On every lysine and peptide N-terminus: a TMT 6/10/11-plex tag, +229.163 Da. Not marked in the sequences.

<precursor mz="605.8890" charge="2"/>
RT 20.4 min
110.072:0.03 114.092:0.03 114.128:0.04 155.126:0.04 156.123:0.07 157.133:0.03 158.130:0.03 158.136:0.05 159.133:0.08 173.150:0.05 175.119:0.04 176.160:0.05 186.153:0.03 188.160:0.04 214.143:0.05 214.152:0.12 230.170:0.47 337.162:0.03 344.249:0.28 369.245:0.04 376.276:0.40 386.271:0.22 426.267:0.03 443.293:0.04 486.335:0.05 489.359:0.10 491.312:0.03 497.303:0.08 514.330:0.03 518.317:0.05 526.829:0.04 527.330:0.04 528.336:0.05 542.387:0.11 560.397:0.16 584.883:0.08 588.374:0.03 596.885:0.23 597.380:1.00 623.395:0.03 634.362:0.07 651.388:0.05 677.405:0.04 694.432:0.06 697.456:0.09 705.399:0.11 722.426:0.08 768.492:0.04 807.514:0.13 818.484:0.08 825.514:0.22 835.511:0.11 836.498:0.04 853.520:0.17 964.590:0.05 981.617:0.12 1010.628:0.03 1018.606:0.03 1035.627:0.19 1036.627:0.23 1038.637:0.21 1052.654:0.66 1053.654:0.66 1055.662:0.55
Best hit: RGAHAIK (99%)
Formula: C48[13C]8H97N15[15N]2O12
Matched intensity: 48%
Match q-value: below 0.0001
Organism: Equus caballus
Peaks accounted for: y1 +K 376.276, y2 +I 489.359, y3 +A 560.397, y4 +H 697.456, y5 +A 768.492, y6 +G 825.514, b1 +R 386.271, b2 +G 443.293, b3 +A 514.330, b4 +H 651.388, b5 +A 722.426, b6 +I 835.511, y3-H2O 542.387, b2-NH3 426.267, b3-NH3 497.303, b4-NH3 634.362, b5-NH3 705.399, b6-NH3 818.484, a3 486.335, a4 623.395, a5 694.432, a6 807.514, precursor-H2O^2+ 596.885, precursor-NH3^2+ 597.380, GAHA internal 337.162, immonium H 110.072, cleaved tag 230.170

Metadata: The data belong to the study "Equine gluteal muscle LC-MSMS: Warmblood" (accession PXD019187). Sample source (organism): Equus caballus. Recorded for this sample: strain: Warmblood; material: gluteus medius muscle; mixed groups: myofibrillar myopathy and control horses in one TMT10 set; extract: RIPA buffer protein extract, tryptic peptides. Digestion was done with trypsin. The peptides were measured on Q Exactive HF.